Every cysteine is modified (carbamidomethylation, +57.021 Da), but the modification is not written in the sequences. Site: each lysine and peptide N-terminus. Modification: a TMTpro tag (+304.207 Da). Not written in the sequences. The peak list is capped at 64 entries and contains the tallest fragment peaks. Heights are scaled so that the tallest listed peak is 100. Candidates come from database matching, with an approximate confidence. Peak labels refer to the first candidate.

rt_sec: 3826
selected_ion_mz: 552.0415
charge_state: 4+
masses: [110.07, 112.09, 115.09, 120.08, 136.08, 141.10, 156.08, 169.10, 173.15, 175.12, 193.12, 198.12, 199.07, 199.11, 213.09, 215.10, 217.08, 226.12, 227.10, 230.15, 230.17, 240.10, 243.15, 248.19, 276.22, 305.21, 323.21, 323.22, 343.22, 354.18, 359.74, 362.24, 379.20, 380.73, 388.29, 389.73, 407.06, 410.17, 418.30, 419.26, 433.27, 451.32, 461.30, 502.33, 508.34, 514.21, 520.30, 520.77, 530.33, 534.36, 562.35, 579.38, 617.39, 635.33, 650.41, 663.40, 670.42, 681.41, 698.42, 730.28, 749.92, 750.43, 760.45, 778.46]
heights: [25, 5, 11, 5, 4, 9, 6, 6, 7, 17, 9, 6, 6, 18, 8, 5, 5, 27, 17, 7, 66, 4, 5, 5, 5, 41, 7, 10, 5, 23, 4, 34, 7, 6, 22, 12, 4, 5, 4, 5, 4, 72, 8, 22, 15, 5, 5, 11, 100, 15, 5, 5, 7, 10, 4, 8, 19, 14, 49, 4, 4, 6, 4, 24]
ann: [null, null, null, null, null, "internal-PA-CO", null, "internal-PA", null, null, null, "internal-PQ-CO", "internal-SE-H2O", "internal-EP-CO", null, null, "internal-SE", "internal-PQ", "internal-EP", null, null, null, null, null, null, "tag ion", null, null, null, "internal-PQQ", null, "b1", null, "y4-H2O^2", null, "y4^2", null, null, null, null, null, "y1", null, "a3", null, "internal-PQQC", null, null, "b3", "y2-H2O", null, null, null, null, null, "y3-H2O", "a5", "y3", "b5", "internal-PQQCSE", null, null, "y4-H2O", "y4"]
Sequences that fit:
1. GPAPAPQQCSEPETK (0.90)
Mods: only the fixed ones
Molecular formula: C82[13C]14H155N21[15N]4O31S
Calculated monoisotopic mass: 2204.1393 Da
Precursor error: -1.1 ppm
Matched intensity: 61%
Measured neutral mass: 2204.137 Da

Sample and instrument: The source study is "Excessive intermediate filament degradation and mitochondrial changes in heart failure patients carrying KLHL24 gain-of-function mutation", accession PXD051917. The sample derives from Homo sapiens. Proteins were digested with trypsin. Instrument used: Orbitrap Exploris 480. Fragmentation used: HCD.